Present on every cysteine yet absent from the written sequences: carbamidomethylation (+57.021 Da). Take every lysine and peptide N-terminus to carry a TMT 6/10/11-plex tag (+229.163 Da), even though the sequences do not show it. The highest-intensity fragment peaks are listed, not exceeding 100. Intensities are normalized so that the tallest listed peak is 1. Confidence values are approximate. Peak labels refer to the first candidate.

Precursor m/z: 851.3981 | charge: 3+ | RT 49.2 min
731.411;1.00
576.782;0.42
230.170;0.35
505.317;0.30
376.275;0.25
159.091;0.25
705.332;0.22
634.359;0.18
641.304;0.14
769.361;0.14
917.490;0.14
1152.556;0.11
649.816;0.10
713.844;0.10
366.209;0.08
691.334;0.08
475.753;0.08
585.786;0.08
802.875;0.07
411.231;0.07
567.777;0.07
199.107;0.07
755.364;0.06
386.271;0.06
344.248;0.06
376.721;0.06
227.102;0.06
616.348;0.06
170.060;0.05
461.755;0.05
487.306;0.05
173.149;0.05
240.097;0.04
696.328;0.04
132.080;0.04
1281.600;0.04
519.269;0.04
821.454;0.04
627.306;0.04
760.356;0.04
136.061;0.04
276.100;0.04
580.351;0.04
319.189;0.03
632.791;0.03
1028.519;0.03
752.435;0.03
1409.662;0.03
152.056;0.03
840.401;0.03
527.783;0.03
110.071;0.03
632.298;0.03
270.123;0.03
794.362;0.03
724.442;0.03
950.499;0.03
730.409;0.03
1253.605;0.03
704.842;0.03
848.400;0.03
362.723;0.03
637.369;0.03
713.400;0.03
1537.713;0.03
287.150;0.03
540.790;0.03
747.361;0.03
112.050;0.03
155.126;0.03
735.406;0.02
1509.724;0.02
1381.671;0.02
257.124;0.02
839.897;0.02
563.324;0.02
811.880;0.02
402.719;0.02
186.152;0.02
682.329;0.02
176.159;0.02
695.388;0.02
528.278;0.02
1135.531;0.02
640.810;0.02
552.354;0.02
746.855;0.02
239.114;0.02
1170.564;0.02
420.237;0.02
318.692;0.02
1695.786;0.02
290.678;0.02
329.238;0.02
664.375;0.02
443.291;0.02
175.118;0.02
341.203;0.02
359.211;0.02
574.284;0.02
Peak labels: 110.071 immonium H | 159.091 immonium W | 199.107 int. PE-28 | 227.102 int. PE | 230.170 tag ion | 239.114 int. HT | 257.124 int. QQ | 290.678 b3(2+) | 341.203 b4(2+) | 366.209 y4(2+) | 376.275 y1 | 376.721 b5(2+) | 386.271 b1 | 411.231 b6-98(2+) | 443.291 b2 | 475.753 b7-98(2+) | 487.306 y2-18 | 505.317 y2 | 519.269 b8-98(2+) | 552.354 a3 | 563.324 b3-17 | 576.782 b9-98(2+) | 580.351 b3 | 616.348 y3-18 | 634.359 y3 | 641.304 b10-98(2+) | 664.375 b4-17 | 705.332 b11-98(2+) | 713.400 y4-18 | 724.442 a5 | 731.411 y4 | 735.406 b5-17 | 752.435 b5 | 769.361 b12-98(2+) | 821.454 b6-98 | 917.490 y5 | 950.499 b7-98 | 1028.519 y6-17 | 1152.556 b9-98 | 1281.600 b10-98 | 1409.662 b11-98 | 1537.713 b12-98
Best match: RGHTAS[Phospho]ESDEQQWPEEK (very likely)
Theoretical neutral mass: 2551.1746 Da
Source protein: Sister chromatid cohesion protein PDS5 homolog B (PDS5B, Q9NTI5)
Protein positions: 1252-1268
Neutral mass: 2551.172 Da

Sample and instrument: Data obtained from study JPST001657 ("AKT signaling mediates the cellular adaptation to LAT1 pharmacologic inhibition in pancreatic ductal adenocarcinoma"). organism=Homo sapiens. Digestion protease: trypsin. These spectra were measured on Q Exactive.